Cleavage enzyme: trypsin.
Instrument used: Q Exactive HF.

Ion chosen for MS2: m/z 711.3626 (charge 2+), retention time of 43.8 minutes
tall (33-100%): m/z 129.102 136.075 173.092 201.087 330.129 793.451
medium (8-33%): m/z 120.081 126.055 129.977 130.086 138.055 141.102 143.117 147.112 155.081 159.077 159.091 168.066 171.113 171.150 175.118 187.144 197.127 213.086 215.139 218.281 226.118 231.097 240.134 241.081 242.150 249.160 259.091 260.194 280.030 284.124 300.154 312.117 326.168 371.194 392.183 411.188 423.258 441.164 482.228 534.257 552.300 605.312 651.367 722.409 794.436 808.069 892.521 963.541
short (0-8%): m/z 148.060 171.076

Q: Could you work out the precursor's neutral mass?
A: M = (m/z − 1.00728) × 2 = 1420.711 Da.

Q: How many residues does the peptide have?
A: Length: 13 residues.

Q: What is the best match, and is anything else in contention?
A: {"AEEEAVAAVEYIK": "very strong"}

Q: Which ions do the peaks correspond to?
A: b2 201.087 | a2 173.092 | y1-H2O 129.102 | b3 330.129 | imm. Y 136.075 | y7 793.451 | EE internal 259.091 | EE-H2O internal 241.081 | y4 552.300 | b3-H2O 312.117 | y1 147.112 | AV internal 171.113 | EAV internal 300.154 | AVA internal 242.150 | EAVA internal 371.194 | y3 423.258 | y6 722.409 | y9 963.541 | EE-CO internal 231.097 | VEY internal 392.183 | AV-CO internal 143.117 | y1-NH3 130.086 | y8 892.521 | y5 651.367 | y2 260.194 | b4-H2O 441.164

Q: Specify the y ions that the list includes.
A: y1, y2, y3, y4, y5, y6, y7, y8 and y9.

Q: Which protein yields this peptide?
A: Dihydrolipoyl dehydrogenase (Aud_000332, A0A8E0QJH0, Aspergillus udagawae), residues 371 to 383 (other genes whose proteins hold it: 3).